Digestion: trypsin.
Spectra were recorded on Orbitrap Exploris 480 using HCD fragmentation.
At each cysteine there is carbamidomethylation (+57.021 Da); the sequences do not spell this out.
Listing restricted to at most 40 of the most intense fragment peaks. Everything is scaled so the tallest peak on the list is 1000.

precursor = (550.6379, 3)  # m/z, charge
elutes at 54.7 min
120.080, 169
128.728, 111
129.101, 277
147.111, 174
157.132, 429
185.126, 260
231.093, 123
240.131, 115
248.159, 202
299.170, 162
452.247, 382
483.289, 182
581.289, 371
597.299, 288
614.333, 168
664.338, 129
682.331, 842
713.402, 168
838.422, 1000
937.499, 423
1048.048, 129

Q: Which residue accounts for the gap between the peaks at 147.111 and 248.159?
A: Subtraction gives 101.048, which matches the residue mass of threonine (T) (101.048).

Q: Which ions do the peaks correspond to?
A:
147.111  y1 +K
248.159  y2 +T
452.247  y4 +GF
581.289  y5 +E
682.331  y6 +T
838.422  y8 +GV
937.499  y9 +V
185.126  b2 +AL
483.289  b5 +LNA
614.333  b6 +M
713.402  b7 +V
129.101  y1-H2O
664.338  y6-H2O
597.299  b6-NH3
157.132  a2
299.170  int. LNA
120.080  immonium F

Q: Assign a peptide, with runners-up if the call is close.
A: ALLNAMVVGVTEGFTK
Certainty: 0.99

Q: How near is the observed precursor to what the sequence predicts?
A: Computed m/z 550.6359, giving +3.7 ppm error.

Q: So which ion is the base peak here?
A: The peak at m/z 838.422 comes from y8, that is, the last 8 residues (GVTEGFTK), charge 1+.

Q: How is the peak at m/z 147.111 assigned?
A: The signal at m/z 147.111 is annotated y1: the last residue (K), charge 1+.